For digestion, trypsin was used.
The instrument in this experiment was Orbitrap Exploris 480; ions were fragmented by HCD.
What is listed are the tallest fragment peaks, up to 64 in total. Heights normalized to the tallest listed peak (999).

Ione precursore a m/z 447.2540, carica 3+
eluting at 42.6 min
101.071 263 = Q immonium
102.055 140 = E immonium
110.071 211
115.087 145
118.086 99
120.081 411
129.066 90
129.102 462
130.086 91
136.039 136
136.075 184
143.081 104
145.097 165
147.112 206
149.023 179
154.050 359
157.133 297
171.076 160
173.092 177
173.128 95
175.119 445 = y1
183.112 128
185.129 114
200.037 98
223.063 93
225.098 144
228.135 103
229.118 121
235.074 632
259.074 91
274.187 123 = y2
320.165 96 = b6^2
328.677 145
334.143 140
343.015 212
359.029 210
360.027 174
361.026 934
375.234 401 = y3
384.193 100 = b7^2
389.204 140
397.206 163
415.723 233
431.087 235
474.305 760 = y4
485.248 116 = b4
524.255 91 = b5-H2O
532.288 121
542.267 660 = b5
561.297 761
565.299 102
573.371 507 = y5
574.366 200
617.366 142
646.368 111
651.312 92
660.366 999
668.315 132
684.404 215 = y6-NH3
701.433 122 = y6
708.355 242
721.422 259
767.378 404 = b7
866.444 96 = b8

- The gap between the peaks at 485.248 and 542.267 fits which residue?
  Here the gap is 57.019, a match for glycine (G) with its residue mass of 57.021.

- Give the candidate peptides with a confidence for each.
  {"ARQEGPQVVTVR": "99%"}

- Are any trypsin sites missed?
  1 left uncut: after R2.

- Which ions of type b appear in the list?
  b4, b5, b6, b7 and b8.

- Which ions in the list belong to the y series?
  y1, y2, y3, y4, y5 and y6.

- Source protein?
  Antitoxin (pRL90096, Q1M8R1, Rhizobium johnstonii), residues 19 to 30; it is shared, with other genes numbering 4.